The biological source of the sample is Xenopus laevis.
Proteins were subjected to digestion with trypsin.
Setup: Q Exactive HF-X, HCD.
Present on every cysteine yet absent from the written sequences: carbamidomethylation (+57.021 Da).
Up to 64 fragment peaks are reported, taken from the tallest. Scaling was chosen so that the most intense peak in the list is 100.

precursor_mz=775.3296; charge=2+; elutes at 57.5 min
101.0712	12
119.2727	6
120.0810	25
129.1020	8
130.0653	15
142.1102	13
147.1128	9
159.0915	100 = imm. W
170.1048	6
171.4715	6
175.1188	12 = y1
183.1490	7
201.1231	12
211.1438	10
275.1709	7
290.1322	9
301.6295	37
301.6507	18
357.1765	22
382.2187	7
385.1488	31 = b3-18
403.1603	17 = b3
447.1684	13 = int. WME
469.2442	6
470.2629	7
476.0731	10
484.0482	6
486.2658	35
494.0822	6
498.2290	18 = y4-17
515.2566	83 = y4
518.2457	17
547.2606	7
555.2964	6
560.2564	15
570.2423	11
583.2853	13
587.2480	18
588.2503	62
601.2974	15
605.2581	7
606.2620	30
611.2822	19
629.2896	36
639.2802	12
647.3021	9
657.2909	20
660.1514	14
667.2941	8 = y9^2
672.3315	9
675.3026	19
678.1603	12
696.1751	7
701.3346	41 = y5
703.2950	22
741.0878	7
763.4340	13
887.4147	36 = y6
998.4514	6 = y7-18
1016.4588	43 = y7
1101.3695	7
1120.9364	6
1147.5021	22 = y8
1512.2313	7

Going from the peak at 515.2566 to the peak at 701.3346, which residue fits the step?
Observed difference: 186.0780. Matching residue: tryptophan (W). Residue mass: 186.0793.

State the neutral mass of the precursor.
1548.645 Da, calculated as (m/z − 1.00728) × 2.

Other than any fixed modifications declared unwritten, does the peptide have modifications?
Negative.

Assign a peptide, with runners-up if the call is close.
DTWMEWWPNER
Assignment confidence: confident, 99%

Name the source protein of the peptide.
Complement C3 (c3, P23667), residues 285 to 295; number of other genes with the same peptide: 2.

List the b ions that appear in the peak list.
b3.